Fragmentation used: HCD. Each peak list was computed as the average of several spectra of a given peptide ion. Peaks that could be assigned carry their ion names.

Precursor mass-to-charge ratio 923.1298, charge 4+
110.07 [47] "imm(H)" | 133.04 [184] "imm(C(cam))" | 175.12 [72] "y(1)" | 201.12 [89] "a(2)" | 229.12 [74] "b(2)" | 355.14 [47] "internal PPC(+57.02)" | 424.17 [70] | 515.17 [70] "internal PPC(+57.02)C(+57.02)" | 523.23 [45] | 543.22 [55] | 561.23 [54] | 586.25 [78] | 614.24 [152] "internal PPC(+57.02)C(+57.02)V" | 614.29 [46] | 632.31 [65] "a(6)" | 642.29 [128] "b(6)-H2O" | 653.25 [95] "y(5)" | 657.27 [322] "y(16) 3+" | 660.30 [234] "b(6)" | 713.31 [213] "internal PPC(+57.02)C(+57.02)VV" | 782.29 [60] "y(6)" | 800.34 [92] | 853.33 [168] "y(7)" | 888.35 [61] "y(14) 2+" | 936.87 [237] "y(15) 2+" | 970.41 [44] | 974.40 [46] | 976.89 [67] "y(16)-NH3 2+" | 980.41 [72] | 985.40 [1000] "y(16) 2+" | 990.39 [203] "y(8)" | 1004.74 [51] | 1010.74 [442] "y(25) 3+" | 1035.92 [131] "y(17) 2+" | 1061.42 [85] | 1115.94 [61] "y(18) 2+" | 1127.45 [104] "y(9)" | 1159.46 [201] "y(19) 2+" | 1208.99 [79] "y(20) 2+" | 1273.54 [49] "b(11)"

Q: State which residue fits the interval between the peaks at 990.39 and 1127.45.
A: A residue mass of 137.06, that of histidine (H), matches the observed gap of 137.06.

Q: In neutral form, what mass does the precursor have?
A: 3688.490 Da = 4 × (m/z − 1.00728).

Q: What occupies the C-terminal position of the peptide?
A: Arginine (R).

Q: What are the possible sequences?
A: VEGTC(+57.02)LPPC(+57.02)C(+57.02)VVSC(+57.02)TPPSC(+57.02)C(+57.02)QLHHAEASC(+57.02)C(+57.02)R - 99%

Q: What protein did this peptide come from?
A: Keratin-associated protein 1-1 (KRTAP1-1, Q07627), residues 125 to 155.